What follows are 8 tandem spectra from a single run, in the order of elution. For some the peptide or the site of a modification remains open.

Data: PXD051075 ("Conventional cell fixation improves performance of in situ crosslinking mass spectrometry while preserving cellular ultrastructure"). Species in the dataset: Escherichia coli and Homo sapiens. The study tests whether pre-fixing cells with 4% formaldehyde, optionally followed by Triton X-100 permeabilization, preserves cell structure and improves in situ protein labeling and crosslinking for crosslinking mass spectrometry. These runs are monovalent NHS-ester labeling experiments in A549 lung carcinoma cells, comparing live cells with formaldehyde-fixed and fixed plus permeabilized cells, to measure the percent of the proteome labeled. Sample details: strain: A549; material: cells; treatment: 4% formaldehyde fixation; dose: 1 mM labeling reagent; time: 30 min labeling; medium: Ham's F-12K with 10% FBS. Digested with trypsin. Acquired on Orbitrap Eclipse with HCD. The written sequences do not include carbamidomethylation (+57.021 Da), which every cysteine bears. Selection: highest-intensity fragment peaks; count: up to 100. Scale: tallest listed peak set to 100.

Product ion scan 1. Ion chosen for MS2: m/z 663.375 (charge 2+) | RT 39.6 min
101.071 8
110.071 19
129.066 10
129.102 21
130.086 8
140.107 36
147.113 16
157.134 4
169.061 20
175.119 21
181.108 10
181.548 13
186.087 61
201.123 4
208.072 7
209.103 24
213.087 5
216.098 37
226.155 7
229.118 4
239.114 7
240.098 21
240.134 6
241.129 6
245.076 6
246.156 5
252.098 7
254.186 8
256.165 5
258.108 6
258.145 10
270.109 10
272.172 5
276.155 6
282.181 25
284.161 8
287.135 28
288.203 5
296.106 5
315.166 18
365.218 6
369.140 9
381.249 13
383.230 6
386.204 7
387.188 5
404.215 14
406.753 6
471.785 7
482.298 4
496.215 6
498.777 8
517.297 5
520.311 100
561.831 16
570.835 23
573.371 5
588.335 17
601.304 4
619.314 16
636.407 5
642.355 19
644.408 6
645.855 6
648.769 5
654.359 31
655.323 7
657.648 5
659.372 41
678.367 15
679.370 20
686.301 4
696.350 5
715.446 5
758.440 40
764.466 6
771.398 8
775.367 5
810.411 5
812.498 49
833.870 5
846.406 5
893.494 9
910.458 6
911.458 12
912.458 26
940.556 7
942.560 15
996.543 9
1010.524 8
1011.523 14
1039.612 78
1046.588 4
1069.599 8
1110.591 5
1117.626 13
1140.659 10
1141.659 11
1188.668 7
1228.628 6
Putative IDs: {"GQTPK[Propionyl]VAK[Propionyl]QEK": "90%"}
Chemical formula: C58H100N16O19
Calculated monoisotopic mass: 1324.7351 Da
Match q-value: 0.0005
Observed mass: 1324.735 Da
Matched peaks: 101.071: immonium Q, 129.102: y1-18, 130.086: y1-17, 147.113: y1, 169.061: b2-17, 186.087: b2, 240.098: int QE-18, 254.186: int PK[Propionyl]-28, 256.165: int AK[Propionyl], 258.108: int QE, 258.145: y2-18, 270.109: b3-17, 276.155: y2, 282.181: int PK[Propionyl], 287.135: b3, 365.218: int TPK[Propionyl]-18, 381.249: int PK[Propionyl]V, 383.230: int TPK[Propionyl], 386.204: y3-18, 387.188: y3-17, 404.215: y3, 471.785: y7^2+, 482.298: int TPK[Propionyl]V, 520.311: y8^2+, 561.831: y9-18^2+, 570.835: y9^2+, 588.335: y4, 636.407: int PK[Propionyl]VAK[Propionyl], 659.372: y5, 758.440: y6, 764.466: int PK[Propionyl]VAK[Propionyl]Q, 942.560: y7, 1039.612: y8, 1140.659: y9, 1141.659: y9 13C

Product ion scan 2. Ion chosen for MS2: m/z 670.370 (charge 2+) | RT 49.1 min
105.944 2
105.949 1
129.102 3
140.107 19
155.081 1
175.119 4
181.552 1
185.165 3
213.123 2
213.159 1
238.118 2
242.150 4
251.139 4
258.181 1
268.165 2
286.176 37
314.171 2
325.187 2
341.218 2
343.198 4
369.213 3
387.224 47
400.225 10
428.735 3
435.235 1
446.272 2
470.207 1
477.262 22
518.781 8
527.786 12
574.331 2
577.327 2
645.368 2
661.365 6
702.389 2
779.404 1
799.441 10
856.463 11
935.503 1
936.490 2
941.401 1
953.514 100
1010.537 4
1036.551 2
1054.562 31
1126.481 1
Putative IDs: {"TK[Propionyl]TPGPGAQSALR": "90%"}
Chemical formula: C57H98N18O19
Calculated monoisotopic mass: 1338.7256 Da
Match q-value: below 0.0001
Observed mass: 1338.725 Da
Matched peaks: 155.081: int PG, 175.119: y1, 258.181: a2, 268.165: b2-18, 286.176: b2, 369.213: b3-18, 387.224: b3, 400.225: y8^2+, 428.735: y9^2+, 446.272: y4, 477.262: y10^2+, 518.781: y11-18^2+, 527.786: y11^2+, 574.331: y5, 645.368: y6, 661.365: precursor-18^2+, 702.389: y7, 799.441: y8, 856.463: y9, 935.503: y10-18, 936.490: y10-17, 953.514: y10, 1036.551: y11-18, 1054.562: y11

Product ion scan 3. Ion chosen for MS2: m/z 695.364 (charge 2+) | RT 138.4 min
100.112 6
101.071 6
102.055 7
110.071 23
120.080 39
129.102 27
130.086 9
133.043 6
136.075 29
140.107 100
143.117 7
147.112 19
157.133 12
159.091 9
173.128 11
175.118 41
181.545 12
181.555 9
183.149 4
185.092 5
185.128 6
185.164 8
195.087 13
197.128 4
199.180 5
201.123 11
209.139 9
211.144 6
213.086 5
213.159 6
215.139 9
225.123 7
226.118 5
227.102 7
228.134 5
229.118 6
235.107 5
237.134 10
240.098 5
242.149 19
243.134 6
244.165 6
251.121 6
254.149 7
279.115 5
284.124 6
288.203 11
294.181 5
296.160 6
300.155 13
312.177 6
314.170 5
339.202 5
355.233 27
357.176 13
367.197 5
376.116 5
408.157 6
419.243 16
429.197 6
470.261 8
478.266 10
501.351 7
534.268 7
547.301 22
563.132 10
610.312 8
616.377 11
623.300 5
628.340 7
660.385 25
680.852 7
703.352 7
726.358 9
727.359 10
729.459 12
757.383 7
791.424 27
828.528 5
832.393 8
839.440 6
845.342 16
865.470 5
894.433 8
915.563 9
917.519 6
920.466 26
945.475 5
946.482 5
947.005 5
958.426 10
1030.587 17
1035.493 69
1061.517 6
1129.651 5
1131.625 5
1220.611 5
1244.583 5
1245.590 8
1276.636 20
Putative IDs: {"IGK[Propionyl]DEMLQMIR": "90%"}
Chemical formula: C59H104N16O18S2
Calculated monoisotopic mass: 1388.7156 Da
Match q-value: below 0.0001
Observed mass: 1388.713 Da
Matched peaks: 101.071: immonium Q, 102.055: immonium E, 143.117: a2, 175.118: y1, 288.203: y2, 300.155: b5^2+, 355.233: b3, 357.176: int GK[Propionyl]D, 376.116: int DEM, 419.243: y3, 429.197: int K[Propionyl]DE, 470.261: b4, 547.301: y4, 610.312: y9^2+, 660.385: y5, 791.424: y6, 920.466: y7, 1035.493: y8, 1276.636: y10

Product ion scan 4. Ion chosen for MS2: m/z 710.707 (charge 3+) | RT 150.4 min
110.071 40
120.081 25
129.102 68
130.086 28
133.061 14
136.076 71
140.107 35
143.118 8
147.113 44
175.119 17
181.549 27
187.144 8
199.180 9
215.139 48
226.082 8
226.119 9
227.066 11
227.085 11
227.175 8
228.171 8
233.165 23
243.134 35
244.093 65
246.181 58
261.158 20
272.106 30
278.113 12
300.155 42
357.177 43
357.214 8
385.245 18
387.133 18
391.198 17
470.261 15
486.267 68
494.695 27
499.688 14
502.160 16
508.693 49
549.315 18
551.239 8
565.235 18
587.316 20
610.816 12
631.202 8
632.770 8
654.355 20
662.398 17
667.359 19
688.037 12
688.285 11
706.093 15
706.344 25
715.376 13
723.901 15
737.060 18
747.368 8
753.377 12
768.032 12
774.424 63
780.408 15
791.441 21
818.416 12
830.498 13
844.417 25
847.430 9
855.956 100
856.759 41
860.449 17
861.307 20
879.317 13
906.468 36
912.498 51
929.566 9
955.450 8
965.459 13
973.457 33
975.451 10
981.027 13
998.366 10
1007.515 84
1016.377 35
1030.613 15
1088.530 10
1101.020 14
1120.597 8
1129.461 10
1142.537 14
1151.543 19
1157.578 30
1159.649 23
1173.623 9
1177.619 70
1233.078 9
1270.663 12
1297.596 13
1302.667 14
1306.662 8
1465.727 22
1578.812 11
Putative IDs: {"DQLIYNLLK[Propionyl]EEQTPQNK": "90%"}
Chemical formula: C94H152N24O32
Calculated monoisotopic mass: 2129.1004 Da
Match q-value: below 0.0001
Observed mass: 2129.099 Da
Matched peaks: 129.102: y1-18, 130.086: y1-17, 136.076: immonium Y, 147.113: y1, 226.082: b2-18, 227.066: b2-17, 244.093: b2, 261.158: y2, 357.177: b3, 391.198: int IYN, 470.261: b4, 486.267: y4, 587.316: y5, 715.376: y6, 747.368: b6, 844.417: y7, 860.449: b7, 955.450: y8-18, 973.457: y8, 1157.578: y9, 1270.663: y10

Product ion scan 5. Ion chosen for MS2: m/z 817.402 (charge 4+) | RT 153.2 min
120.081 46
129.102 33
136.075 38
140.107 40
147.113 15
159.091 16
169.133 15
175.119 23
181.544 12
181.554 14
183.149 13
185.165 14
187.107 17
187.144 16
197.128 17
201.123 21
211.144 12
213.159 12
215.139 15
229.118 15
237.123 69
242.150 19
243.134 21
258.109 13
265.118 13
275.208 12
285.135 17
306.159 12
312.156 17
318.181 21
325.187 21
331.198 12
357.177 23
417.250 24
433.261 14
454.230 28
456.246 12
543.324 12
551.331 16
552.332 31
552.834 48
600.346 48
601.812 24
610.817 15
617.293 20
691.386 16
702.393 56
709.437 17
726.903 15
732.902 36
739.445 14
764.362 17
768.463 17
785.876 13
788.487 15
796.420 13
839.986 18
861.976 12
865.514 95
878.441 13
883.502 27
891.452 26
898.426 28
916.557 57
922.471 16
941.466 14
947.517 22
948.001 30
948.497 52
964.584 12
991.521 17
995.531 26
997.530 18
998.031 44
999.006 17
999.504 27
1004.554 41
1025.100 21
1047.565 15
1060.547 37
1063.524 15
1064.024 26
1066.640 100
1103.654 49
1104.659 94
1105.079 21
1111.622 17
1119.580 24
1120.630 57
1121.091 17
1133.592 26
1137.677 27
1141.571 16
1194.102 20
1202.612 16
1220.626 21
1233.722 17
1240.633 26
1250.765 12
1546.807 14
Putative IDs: {"TYPVQEYFLEDCIQMTHFVPPPK[Propionyl]DKK": "35%", "other": "65%"}
Observed mass: 3265.579 Da
Matched peaks: 120.081: immonium F, 129.102: y1-18, 136.075: immonium Y, 147.113: y1, 187.107: y3-17^2+, 237.123: a2, 265.118: b2, 275.208: y2, 433.261: y7^2+, 768.463: y6, 796.420: y13-17^2+, 865.514: y7, 964.584: y8, 999.006: y16^2+, 999.504: y16^2+ 13C, 1063.524: y17^2+, 1064.024: y17^2+ 13C

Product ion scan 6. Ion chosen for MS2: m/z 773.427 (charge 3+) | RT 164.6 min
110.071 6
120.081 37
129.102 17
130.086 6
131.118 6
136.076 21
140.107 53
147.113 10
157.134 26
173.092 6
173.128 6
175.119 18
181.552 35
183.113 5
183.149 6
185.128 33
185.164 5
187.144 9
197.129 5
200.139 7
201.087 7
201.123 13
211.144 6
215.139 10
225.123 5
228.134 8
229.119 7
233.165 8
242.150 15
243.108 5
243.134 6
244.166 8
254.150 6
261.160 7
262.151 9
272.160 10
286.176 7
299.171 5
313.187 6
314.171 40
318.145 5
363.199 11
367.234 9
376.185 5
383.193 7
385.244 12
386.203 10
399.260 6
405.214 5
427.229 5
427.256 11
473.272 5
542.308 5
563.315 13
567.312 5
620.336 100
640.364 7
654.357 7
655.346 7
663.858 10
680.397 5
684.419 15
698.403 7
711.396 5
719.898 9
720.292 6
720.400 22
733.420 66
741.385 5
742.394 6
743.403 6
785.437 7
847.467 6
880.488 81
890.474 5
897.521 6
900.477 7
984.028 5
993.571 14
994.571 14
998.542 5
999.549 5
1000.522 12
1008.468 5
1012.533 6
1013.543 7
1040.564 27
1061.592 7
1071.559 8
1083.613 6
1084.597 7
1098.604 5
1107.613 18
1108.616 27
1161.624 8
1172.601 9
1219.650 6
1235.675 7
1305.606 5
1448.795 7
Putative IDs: {"LAELSK[Propionyl]SNK[Propionyl]QNLFLGSLTSR": "90%"}
Chemical formula: C102H172N28O33
Calculated monoisotopic mass: 2317.2642 Da
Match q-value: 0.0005
Observed mass: 2317.259 Da
Matched peaks: 120.081: immonium F, 157.134: a2, 173.092: int AE-28, 173.128: int LS-28, 175.119: y1, 183.113: int LS-18, 185.128: b2, 187.144: int LT-28, 197.129: int LT-18, 200.139: int NL-28, 201.087: int AE, 201.123: int LS, 215.139: int LT, 225.123: int EL-18, 228.134: int NL, 233.165: int LF-28, 243.108: int QN, 243.134: int EL, 244.166: int SK[Propionyl]-28, 254.150: int SK[Propionyl]-18, 261.160: int LF, 262.151: y2, 272.160: int SK[Propionyl], 286.176: a3, 299.171: int NK[Propionyl], 313.187: int K[Propionyl]Q, 314.171: b3, 363.199: y3, 367.234: int LSK[Propionyl]-18, 385.244: int LSK[Propionyl], 386.203: int K[Propionyl]SN, 399.260: a4, 405.214: int FLGS, 427.229: int NK[Propionyl]Q, 427.256: b4, 542.308: b9^2+, 563.315: y5, 620.336: y6, 654.357: b11-18^2+, 680.397: b6-18, 698.403: b6, 719.898: b12^2+, 733.420: y7, 785.437: b7, 880.488: y8, 993.571: y9, 994.571: y9 13C, 1083.613: b9, 1107.613: y10, 1235.675: y11

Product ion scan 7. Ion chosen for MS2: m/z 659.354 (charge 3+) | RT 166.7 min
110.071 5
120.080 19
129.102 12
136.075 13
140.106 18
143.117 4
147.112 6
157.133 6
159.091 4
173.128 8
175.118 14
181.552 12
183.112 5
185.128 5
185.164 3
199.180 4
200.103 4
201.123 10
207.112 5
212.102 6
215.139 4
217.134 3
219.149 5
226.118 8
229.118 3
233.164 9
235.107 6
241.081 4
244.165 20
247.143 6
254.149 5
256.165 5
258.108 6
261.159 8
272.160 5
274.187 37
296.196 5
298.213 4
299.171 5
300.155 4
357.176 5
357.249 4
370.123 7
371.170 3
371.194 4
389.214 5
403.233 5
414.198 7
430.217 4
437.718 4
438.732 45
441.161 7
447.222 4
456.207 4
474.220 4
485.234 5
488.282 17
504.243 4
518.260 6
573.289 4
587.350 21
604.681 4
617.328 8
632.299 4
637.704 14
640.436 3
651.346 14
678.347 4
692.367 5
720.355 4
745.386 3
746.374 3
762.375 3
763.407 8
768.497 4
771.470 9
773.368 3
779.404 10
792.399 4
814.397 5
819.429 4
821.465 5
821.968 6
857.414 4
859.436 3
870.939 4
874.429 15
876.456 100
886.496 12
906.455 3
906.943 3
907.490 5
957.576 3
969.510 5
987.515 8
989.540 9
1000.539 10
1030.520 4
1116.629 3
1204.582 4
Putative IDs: {"LFADAVQELLPQYK[Propionyl]ER": "90%"}
Chemical formula: C91H142N22O27
Calculated monoisotopic mass: 1975.0415 Da
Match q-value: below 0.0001
Observed mass: 1975.040 Da
Matched peaks: 120.080: immonium F, 136.075: immonium Y, 175.118: y1, 233.164: a2, 258.108: int ADA, 261.159: b2, 299.171: int AVQ, 357.176: int VQE, 371.194: int QEL, 414.198: int DAVQ, 430.217: y6-17^2+, 438.732: y6^2+, 447.222: b4, 488.282: y3, 518.260: b5, 617.328: b6, 651.346: y4, 745.386: b7, 762.375: y5-17, 779.404: y5, 859.436: y6-17, 874.429: b8, 876.456: y6, 969.510: b9-18, 987.515: b9, 989.540: y7

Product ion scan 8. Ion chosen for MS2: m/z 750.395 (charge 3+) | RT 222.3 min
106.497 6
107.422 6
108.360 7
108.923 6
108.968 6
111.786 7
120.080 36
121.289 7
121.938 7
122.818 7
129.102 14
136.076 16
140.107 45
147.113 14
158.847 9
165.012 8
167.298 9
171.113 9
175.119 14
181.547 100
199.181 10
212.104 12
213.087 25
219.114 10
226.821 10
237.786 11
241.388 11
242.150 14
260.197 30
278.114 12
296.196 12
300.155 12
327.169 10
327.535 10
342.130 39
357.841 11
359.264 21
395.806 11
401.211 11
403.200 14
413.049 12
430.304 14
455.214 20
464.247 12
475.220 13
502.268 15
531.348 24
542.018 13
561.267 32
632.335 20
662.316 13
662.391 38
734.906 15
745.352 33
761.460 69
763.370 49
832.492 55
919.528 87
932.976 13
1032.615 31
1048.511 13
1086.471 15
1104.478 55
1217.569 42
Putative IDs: {"GGFK[Propionyl]DTTPDELLSAVMTAVLK": "35%", "other": "65%"}
Observed mass: 2248.163 Da
Matched peaks: 120.080: immonium F, 129.102: y1-18, 147.113: y1, 171.113: int AV, 213.087: int PD, 260.197: y2, 300.155: int K[Propionyl]D, 342.130: int PDE, 359.264: y3, 403.200: int AVMT, 430.304: y4, 455.214: int PDEL, 531.348: y5, 561.267: b5, 662.316: b6, 662.391: y6, 734.906: y14-18^2+, 745.352: b7-18, 761.460: y7, 763.370: b7, 832.492: y8, 919.528: y9, 1032.615: y10, 1086.471: b10-18, 1104.478: b10, 1217.569: b11